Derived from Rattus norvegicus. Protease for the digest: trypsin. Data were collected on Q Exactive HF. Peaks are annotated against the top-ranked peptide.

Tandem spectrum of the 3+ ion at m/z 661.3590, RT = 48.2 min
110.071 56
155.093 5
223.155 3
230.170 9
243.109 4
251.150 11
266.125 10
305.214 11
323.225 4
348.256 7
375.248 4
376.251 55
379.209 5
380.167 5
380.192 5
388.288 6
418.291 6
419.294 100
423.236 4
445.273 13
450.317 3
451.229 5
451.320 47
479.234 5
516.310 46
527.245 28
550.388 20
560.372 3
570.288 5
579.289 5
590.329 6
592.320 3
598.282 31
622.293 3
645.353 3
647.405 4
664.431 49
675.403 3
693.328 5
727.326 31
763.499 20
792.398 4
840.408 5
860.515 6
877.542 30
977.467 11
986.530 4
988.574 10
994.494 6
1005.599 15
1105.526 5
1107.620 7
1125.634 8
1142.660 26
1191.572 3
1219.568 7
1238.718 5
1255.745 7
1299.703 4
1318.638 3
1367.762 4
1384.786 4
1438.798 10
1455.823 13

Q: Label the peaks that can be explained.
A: y1 +K[TMTpro] (451.32) | y2 +V (550.39) | y3 +N (664.43) | y4 +V (763.50) | y5 +N (877.54) | y6 +Q (1005.60) | y7 +H (1142.66) | y8 +L (1255.75) | y9 +E (1384.79) | y10 +A (1455.82) | b1 +[TMTpro]-A (376.25) | b2 +C[Trioxidation] (527.25) | b3 +A (598.28) | b4 +E (727.33) | b5 +L (840.41) | b6 +H (977.47) | b7 +Q (1105.53) | b8 +N (1219.57) | b9 +V (1318.64) | y3-NH3 (647.41) | y5-NH3 (860.52) | y6-NH3 (988.57) | y7-NH3 (1125.63) | y8-NH3 (1238.72) | y9-NH3 (1367.76) | y10-NH3 (1438.80) | a1 (348.26) | a3 (570.29) | a8 (1191.57) | internal LH-CO (223.16) | internal QN (243.11) | internal LH (251.15) | internal HQ (266.13) | internal LHQ (379.21) | internal HQN (380.17) | internal ELH (380.19) | internal AELH (451.23) | internal HQNV (479.23) | H immonium (110.07) | whole tag (305.21)

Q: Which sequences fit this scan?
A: [TMTpro]-AC[Trioxidation]AELHQNVNVK[TMTpro], probability 90%